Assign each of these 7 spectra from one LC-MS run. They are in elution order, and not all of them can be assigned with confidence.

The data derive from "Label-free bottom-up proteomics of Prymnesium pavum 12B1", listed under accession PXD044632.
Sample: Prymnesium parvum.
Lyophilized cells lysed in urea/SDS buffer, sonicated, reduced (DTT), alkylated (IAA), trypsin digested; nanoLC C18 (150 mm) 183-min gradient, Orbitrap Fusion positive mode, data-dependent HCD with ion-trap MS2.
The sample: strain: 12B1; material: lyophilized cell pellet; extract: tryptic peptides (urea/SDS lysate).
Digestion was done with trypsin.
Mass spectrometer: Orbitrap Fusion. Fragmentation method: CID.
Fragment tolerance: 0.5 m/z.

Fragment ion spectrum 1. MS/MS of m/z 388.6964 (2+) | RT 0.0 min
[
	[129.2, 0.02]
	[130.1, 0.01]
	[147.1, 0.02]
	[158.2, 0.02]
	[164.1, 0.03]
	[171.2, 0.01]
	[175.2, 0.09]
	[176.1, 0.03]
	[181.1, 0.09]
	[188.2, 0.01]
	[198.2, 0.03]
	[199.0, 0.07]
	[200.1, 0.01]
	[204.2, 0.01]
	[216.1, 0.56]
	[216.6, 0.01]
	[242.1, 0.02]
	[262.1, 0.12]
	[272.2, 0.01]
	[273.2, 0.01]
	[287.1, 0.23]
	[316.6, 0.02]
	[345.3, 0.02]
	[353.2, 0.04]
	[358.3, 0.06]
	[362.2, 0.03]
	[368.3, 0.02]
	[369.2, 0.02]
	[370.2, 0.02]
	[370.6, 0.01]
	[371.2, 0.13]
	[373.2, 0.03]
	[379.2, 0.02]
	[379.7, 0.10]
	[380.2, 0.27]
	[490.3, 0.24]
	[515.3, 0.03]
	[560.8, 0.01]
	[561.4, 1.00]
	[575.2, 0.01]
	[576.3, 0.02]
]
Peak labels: no ion series assigned
Top candidate: no confident match
Observed mass: 775.378 Da

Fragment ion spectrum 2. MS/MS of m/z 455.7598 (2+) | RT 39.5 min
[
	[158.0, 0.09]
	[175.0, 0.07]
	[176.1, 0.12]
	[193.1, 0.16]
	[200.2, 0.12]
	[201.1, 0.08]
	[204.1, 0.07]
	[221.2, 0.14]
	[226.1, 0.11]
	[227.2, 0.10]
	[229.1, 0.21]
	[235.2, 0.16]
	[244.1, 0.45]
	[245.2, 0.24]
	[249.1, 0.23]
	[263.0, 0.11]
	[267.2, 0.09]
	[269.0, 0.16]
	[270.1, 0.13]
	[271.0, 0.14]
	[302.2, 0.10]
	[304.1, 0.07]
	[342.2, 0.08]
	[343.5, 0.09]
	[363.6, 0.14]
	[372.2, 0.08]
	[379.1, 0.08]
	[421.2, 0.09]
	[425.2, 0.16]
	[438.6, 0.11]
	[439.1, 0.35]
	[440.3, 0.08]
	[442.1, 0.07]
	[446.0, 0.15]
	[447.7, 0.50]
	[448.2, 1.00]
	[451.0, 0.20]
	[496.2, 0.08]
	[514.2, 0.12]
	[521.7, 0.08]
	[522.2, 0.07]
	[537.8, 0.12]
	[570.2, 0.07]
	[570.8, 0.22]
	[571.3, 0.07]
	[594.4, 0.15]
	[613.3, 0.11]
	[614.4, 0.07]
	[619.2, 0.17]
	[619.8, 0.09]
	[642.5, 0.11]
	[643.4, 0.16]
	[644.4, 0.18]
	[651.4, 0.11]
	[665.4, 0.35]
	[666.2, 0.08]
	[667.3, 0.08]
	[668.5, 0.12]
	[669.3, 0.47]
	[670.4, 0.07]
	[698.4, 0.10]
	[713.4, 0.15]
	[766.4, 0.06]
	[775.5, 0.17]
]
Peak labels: no ion series assigned
Top candidate: not identified
Observed mass: 909.505 Da

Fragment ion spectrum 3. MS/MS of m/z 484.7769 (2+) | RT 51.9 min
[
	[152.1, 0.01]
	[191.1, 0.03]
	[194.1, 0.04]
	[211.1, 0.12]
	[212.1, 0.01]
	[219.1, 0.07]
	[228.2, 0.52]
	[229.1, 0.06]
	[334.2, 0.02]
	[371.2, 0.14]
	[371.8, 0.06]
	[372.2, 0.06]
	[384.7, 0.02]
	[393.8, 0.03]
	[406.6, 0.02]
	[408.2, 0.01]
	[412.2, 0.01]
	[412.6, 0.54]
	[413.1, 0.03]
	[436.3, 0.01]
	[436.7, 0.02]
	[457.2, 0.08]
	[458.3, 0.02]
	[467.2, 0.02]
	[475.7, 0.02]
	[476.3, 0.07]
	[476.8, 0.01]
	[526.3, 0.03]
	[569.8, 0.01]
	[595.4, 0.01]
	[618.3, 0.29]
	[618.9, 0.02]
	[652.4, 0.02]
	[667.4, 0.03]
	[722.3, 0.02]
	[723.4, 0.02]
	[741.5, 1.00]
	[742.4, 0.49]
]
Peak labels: no ion series assigned
Top candidate: no reliable match
Observed mass: 967.539 Da

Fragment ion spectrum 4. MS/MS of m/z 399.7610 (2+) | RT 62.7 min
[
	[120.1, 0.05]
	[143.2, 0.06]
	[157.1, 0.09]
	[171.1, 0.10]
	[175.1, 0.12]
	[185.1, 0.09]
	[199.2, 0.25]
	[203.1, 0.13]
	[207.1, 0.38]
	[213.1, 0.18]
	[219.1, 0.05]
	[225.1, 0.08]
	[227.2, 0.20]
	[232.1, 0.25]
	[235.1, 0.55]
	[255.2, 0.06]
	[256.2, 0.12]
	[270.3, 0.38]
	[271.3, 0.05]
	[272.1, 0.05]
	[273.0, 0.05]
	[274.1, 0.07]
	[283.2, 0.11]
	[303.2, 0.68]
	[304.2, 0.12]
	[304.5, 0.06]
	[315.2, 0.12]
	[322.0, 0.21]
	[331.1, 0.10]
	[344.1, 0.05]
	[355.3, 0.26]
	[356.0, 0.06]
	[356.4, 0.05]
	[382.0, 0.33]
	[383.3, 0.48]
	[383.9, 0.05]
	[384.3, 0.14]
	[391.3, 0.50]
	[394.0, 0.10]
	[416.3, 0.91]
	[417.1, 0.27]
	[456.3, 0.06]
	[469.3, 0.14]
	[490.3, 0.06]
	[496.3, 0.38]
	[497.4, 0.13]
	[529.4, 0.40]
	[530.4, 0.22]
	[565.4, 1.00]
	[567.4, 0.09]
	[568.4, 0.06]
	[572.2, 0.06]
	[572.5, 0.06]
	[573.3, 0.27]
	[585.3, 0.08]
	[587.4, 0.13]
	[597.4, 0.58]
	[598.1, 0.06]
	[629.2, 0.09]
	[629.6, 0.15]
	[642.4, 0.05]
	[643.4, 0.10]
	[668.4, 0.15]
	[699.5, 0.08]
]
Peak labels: 157.1 b2, 175.1 y1, 232.1 y2, 270.3 b3, 303.2 y3, 355.3 a4, 383.3 b4, 416.3 y4, 417.1 y4 M+1, 496.3 b5, 497.4 b5 M+1, 529.4 y5, 567.4 b6, 642.4 y6, 699.5 y7
Top candidate: VGLLIAGR, probability 99%
Error: -6.1 ppm; Backbone bonds with an ion: 7 of 7; Observed mass: 797.507 Da

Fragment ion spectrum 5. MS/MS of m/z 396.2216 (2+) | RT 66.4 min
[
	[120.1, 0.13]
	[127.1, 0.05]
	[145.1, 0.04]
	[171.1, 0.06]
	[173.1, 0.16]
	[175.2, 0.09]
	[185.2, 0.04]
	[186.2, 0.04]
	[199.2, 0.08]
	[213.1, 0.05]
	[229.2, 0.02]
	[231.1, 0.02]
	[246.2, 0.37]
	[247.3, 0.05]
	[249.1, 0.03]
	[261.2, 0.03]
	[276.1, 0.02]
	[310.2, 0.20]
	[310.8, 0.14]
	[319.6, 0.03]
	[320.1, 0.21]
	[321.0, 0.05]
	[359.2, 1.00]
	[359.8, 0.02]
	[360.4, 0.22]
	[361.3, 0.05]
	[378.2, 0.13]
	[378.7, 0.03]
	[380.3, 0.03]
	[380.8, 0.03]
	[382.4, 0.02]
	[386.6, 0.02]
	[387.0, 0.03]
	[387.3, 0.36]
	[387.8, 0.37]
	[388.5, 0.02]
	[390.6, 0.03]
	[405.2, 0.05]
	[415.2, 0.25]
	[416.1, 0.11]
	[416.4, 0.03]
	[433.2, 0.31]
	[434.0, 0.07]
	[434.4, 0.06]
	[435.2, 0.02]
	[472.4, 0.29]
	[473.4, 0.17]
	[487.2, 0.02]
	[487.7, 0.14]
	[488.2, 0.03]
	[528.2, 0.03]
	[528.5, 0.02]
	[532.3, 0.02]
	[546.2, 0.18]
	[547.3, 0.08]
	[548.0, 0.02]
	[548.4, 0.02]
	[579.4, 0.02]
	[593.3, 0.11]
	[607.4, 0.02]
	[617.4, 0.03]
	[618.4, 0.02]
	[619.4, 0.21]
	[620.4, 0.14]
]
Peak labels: 120.1 imm. F, 145.1 a2, 173.1 b2, 175.2 y1, 229.2 y2-NH3, 246.2 y2, 310.2 y5++, 320.1 b3, 359.2 y3, 387.3 parent-H2O++, 405.2 a4, 415.2 b4-H2O, 433.2 b4, 434.0 b4 M+1, 472.4 y4, 546.2 b5, 547.3 b5 M+1, 617.4 b6, 619.4 y5
Top candidate: GDFLLAR, probability 85%
Error: -6.4 ppm; Backbone bonds with an ion: 5 of 6; Observed mass: 790.429 Da

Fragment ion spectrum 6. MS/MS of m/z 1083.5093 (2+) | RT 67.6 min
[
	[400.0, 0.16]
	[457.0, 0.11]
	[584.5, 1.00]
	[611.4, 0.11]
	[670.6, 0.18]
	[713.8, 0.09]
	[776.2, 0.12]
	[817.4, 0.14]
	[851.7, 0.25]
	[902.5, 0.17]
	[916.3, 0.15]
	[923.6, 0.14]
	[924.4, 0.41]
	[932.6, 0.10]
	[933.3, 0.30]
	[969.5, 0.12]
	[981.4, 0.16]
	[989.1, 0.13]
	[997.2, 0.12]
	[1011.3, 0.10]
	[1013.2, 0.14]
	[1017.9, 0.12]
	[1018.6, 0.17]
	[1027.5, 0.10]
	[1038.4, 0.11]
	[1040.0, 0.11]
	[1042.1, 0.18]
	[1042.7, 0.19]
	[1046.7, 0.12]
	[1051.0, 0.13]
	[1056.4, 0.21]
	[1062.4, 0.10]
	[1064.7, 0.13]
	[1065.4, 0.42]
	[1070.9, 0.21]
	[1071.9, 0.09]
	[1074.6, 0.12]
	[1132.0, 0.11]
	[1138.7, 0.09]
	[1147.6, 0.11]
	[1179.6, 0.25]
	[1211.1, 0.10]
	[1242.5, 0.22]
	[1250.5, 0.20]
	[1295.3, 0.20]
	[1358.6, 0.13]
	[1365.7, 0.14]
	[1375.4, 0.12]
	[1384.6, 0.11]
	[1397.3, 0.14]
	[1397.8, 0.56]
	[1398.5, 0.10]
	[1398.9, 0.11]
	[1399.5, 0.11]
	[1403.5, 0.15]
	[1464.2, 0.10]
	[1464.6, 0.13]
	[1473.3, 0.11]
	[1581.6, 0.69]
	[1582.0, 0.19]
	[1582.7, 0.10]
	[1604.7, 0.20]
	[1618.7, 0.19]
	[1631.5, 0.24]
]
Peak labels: no ion series assigned
Top candidate: unidentified
Observed mass: 2165.004 Da

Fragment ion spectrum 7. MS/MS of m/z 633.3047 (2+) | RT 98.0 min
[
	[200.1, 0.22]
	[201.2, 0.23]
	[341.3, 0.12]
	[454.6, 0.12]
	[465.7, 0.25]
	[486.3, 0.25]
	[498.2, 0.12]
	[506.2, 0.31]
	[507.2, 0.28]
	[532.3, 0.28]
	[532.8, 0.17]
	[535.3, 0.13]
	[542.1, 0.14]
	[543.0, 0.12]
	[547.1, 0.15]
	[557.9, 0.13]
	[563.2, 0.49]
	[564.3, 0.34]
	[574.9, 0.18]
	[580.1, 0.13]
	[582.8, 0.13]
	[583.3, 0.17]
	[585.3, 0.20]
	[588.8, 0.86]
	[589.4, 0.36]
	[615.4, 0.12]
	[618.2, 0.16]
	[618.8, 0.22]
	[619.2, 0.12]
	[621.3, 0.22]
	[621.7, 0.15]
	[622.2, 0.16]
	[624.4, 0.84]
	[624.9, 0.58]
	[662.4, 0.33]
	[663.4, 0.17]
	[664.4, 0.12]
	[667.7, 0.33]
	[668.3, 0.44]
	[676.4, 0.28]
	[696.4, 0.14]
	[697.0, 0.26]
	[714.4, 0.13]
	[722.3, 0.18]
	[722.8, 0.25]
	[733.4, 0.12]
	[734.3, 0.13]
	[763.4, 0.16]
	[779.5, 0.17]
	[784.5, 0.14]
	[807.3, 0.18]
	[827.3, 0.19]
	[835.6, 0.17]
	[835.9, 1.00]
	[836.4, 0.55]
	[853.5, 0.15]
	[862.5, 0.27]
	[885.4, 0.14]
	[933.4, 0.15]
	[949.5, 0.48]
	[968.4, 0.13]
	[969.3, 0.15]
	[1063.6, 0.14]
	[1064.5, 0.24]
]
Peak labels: no ion series assigned
Top candidate: unknown
Observed mass: 1264.595 Da